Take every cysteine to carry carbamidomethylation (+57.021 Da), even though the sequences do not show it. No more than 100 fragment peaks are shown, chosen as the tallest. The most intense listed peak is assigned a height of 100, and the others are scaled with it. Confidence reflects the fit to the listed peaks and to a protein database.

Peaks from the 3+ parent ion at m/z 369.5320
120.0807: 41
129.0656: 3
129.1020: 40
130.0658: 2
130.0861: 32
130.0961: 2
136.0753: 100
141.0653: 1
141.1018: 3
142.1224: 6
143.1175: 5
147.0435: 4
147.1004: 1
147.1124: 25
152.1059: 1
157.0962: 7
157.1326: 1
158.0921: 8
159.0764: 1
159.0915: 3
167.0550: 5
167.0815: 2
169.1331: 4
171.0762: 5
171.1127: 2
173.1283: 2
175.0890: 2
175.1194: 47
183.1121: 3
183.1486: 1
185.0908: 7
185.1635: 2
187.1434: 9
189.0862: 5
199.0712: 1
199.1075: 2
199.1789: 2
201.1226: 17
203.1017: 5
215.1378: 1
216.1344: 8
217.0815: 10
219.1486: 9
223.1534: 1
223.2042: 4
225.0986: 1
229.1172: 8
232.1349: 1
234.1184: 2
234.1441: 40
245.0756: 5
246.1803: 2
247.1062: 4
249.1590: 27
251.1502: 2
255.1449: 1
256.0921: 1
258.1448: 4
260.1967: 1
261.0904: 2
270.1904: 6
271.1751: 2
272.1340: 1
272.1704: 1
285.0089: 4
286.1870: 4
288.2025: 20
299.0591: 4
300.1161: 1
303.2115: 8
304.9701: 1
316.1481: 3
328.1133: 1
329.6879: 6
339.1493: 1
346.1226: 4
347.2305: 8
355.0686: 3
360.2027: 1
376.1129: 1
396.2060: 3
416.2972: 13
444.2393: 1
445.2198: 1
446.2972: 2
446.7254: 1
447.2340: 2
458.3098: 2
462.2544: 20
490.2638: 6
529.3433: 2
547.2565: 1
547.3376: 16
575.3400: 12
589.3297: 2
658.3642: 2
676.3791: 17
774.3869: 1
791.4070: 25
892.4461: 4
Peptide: ITTDEMIKR (prob. 99%)
PTMs: none
Chemical formula: C46H83N13O16S
Calculated monoisotopic mass: 1105.5801 Da
Error: -5.4 ppm
Order not fixed by the main ion series: I1-T2
Marked peaks:
158.0921	y1-NH3
175.1194	y1
187.1434	a2
215.1378	b2
286.1870	y2-NH3
303.2115	y2
328.1133	internal TDE-H2O
329.6879	y5-H2O++
346.1226	internal TDE
376.1129	internal DEM
396.2060	y6++
416.2972	y3
446.7254	y7++
547.3376	y4
658.3642	y5-H2O
676.3791	y5
774.3869	y6-NH3
791.4070	y6
892.4461	y7

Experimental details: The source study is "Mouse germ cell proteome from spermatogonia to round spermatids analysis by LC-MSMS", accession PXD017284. The sample material stems from Mus musculus. Conditions of this sample: material: male germ cells; fraction: fraction 2. Proteins were subjected to digestion with trypsin. Run on Q Exactive HF, fragmented with HCD.